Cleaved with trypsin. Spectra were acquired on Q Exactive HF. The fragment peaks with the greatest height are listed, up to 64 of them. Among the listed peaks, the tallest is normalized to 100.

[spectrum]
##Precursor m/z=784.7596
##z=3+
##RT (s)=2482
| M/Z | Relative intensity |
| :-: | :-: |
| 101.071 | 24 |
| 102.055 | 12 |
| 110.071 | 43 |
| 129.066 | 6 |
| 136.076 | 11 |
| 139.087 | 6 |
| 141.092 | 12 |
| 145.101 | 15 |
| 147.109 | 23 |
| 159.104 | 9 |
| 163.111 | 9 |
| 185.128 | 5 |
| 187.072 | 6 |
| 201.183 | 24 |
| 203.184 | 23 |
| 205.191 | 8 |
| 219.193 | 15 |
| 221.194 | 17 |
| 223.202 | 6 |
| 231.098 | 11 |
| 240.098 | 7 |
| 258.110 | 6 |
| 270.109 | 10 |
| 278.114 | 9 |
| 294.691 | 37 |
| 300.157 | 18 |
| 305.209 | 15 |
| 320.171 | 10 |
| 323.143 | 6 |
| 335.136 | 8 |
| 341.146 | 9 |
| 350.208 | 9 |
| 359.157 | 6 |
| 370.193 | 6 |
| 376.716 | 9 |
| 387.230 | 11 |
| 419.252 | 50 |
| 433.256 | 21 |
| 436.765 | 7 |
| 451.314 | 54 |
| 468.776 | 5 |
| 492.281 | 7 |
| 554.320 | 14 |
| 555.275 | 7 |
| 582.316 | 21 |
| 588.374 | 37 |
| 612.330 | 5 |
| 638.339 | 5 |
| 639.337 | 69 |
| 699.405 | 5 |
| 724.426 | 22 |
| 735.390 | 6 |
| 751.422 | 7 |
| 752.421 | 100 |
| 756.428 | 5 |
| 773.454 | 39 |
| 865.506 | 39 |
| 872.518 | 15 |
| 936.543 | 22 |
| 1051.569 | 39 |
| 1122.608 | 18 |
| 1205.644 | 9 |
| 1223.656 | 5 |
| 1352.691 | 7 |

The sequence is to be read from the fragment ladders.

The precursor at m/z 784.7596 with charge 3+ has a neutral mass of 2351.257 Da.

The y ladder begins at 19.018 (water plus a proton) and is read from the C-terminus:
y1 451.314: +432.296 = K(+304.21)
y2 588.374: +137.060 = H
y4 773.454: +185.080 = a gap that fits A + N, or G + Q (order open)
y5 872.518: +99.064 = V
Step from the final y ion to the whole peptide (MH+): 1479.75 = a gap (residues unknown)

b ladder from the N-terminus, baseline proton = 1.007:
b1 419.252: +418.245 = N with the terminal +304.21
b2 582.316: +163.064 = Y
b3 639.337: +57.021 = G
b4 752.421: +113.084 = L/I
b5 865.506: +113.085 = L/I
b6 936.543: +71.037 = A
b7 1051.569: +115.026 = D
b8 1122.608: +71.039 = A
b9 1223.656: +101.048 = T
b10 1352.691: +129.035 = E

b 1352.691 plus y 872.518 differs from the neutral mass plus two protons by 128.06 = Q

Reading, N- to C-terminus: [+304.2054]-NYGLLADATEQV[gap 185.080]HK[+304.2054] (unresolved stretches are given as masses). I and L are not distinguished.

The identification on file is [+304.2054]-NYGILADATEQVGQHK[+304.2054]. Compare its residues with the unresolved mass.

Gap 185.080 -> GQ (185.080)
Peptide mass: 2351.269 Da (calculated).

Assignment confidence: almost certain
Assignments: 101.071 immonium Q, 102.055 immonium E, 110.071 immonium H, 136.076 immonium Y, 185.128 internal LA, 187.072 internal AD, 231.098 internal TE, 294.691 y2^2, 300.157 internal LAD, 305.209 intact tag, 323.143 internal GQH, 341.146 internal TEQ-H2O, 350.208 y3-NH3^2, 359.157 internal TEQ, 387.230 y4^2, 419.252 b1, 436.765 y5^2, 451.314 y1, 492.281 y6-NH3^2, 554.320 a2, 582.316 b2, 588.374 y2, 639.337 b3, 699.405 y3-NH3, 724.426 a4, 735.390 b4-NH3, 752.421 b4, 756.428 y4-NH3, 773.454 y4, 865.506 b5, 872.518 y5, 936.543 b6, 1051.569 b7, 1122.608 b8, 1205.644 b9-H2O, 1223.656 b9, 1352.691 b10